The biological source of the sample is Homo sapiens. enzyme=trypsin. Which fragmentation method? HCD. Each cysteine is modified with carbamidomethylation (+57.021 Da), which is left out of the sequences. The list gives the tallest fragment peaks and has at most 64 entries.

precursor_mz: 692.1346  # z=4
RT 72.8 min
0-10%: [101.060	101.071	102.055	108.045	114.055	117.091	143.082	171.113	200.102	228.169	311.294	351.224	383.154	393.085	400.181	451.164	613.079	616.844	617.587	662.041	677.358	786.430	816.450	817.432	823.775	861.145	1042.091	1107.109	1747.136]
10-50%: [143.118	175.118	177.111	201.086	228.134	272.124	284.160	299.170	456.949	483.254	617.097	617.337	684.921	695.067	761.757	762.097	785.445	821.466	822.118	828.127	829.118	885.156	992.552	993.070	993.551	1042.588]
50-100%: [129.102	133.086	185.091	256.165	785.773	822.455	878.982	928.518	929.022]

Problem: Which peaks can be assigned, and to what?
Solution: y1+ at 175.118, y5++ at 351.224, y11++ at 684.921, y11+++ at 456.949, y14++ at 821.466, y15++ at 878.982, y16++ at 928.518, y17++ at 992.552, y17+++ at 662.041, y18++ at 1042.091, y18+++ at 695.067, y20+++ at 761.757, y21+++ at 785.445, y22+++ at 828.127, y23+++ at 861.145, b1+ at 114.055, b2+ at 185.091, b3+ at 284.160, b5+ at 483.254, a3+ at 256.165, int. AAE at 272.124, int. AVQ at 299.170, int. QAAE at 400.181, imm(Q) at 101.071, imm(E) at 102.055, y20+++ isotope at 762.097, y21+++ isotope at 785.773, y16++ isotope at 929.022

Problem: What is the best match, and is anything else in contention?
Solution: {"[Acetyl]-AAVQAAEVKVDGSEPKLSKNELKRR": "99%"}

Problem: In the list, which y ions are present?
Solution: y1, y5, y11, y14, y15, y16, y17, y18, y20, y21, y22 and y23.

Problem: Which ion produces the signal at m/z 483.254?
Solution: The peak at m/z 483.254 is assigned to b5+, which represents the first 5 residues (AAVQA), charge 1+.